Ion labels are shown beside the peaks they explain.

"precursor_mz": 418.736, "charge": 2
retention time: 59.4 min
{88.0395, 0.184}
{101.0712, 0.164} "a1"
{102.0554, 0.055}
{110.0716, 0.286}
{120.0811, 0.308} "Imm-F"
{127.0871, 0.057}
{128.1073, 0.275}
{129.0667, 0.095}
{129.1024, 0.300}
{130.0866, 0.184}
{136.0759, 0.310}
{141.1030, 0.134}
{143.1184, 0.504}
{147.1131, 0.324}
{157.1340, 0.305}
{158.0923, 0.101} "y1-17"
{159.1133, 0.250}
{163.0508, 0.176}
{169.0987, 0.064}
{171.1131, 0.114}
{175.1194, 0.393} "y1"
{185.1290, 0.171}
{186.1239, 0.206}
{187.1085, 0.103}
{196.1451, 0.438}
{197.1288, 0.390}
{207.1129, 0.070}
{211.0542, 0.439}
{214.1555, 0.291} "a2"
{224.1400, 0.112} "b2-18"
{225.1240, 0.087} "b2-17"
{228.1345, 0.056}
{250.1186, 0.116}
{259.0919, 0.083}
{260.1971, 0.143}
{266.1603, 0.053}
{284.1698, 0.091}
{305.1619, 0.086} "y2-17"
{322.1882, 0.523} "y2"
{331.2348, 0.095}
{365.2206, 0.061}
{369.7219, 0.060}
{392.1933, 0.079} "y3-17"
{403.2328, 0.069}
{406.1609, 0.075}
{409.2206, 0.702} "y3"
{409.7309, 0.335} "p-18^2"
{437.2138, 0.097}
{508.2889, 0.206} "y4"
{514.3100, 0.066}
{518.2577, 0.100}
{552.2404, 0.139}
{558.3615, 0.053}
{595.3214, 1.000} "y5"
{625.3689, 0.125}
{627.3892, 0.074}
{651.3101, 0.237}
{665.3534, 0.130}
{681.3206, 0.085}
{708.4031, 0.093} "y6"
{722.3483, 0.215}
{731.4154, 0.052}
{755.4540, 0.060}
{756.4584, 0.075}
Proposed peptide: QLSVSFR
Probability correct: 0.99
Not ruled out: none found
Molecular formula: C37H61N11O11
Calculated mass: 835.4552 Da
Intensity explained: 36%
Cleavages seen: 6 of 6
Neutral mass: 835.457 Da

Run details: The sample was prepared from Bombyx mori. Conditions of this sample: material: whole animal; time: pupa, day 3 post-pupation; stage: pupa. The digesting enzyme was trypsin. For these measurements the instrument was Orbitrap Exploris 480 and fragmentation was done by HCD.